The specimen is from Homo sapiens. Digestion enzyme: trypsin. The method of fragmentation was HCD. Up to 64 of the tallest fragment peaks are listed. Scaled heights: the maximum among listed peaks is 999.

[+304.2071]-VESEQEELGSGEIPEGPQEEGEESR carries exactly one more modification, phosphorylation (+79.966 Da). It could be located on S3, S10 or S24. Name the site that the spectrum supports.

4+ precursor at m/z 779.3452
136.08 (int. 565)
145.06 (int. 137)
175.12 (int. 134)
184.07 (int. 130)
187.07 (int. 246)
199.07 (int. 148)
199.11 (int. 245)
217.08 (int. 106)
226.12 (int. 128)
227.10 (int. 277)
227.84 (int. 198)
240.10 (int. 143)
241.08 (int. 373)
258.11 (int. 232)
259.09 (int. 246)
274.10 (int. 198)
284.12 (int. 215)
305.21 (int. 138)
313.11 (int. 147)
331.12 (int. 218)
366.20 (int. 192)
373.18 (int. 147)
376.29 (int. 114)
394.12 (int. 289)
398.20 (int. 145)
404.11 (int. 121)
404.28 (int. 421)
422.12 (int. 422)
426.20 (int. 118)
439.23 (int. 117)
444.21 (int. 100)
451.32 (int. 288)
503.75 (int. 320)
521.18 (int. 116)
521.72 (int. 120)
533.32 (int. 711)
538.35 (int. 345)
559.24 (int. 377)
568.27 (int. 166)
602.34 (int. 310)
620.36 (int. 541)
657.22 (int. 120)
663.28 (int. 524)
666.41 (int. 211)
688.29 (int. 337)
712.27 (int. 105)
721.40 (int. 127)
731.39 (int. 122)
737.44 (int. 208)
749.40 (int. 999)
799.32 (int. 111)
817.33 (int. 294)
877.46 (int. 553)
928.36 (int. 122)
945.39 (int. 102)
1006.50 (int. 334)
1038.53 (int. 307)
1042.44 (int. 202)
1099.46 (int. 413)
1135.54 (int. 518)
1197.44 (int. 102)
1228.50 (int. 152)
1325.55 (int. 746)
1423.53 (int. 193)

The site is S24, and the peptide is written [+304.2071]-VESEQEELGSGEIPEGPQEEGEES[+79.9663]R. On the basis of y5 at 657.22, y12++ at 712.27 and y12 at 1423.53, the site that fits is S24, not S10. b3 at 620.36, b4 at 749.40 and b5 at 877.46 can be explained by S24 but not by S3.

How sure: very strong, 99%
Peaks accounted for:
  175.12 y1
  657.22 y5
  1197.44 y10
  1423.53 y12
  712.27 y12++
  404.28 b1
  533.32 b2
  620.36 b3
  749.40 b4
  877.46 b5
  1006.50 b6
  1135.54 b7
  373.18 y3-H3PO4
  559.24 y5-H3PO4
  688.29 y6-H3PO4
  817.33 y7-H3PO4
  945.39 y8-H3PO4
  1042.44 y9-H3PO4
  521.72 y9-H3PO4++
  1099.46 y10-H3PO4
  1228.50 y11-H3PO4
  1325.55 y12-H3PO4
  663.28 y12-H3PO4++
  602.34 b3-H2O
  731.39 b4-H2O
  376.29 a1
  721.40 a4
  145.06 internal-GS
  187.07 internal-GE
  199.07 internal-ES-H2O
  199.11 internal-PE-CO
  217.08 internal-ES
  226.12 internal-PQ
  227.10 internal-PE
  240.10 internal-EQ-H2O
  241.08 internal-EE-H2O
  258.11 internal-EQ
  259.09 internal-EE
  274.10 internal-SGE
  284.12 internal-PEG
  331.12 internal-GSGE
  305.21 tag ion